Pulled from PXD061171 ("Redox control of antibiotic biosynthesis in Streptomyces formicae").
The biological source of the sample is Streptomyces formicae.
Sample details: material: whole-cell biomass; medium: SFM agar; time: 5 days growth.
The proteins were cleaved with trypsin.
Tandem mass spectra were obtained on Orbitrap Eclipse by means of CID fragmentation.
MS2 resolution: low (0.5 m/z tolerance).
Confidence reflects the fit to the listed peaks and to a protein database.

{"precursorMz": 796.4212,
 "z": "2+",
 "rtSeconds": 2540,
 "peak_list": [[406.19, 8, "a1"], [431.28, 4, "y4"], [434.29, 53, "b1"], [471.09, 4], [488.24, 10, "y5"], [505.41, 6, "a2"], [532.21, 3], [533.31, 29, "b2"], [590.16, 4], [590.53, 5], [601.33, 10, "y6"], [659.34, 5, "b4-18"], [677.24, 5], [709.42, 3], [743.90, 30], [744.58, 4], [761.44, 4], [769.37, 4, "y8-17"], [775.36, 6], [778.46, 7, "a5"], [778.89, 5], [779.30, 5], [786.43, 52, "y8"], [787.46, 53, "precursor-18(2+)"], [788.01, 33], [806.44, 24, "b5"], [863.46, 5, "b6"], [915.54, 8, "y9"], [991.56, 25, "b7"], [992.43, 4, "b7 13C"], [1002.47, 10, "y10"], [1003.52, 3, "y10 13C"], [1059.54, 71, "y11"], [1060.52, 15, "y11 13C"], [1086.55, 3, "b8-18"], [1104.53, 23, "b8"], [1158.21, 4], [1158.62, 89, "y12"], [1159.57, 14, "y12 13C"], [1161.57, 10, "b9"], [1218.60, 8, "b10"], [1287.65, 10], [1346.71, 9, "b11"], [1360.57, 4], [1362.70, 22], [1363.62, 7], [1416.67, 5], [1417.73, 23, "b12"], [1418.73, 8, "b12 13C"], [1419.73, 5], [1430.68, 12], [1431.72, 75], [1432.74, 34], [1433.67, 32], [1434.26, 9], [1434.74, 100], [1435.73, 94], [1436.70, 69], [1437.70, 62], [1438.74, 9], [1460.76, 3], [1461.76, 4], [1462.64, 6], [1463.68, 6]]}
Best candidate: [+304.2071]-EVGSEGQLGGQAR - 99%
Precursor error: -0.5 ppm; Bonds covered: 12 of 12; Neutral mass: 1590.828 Da; Residues whose order the peaks leave open: none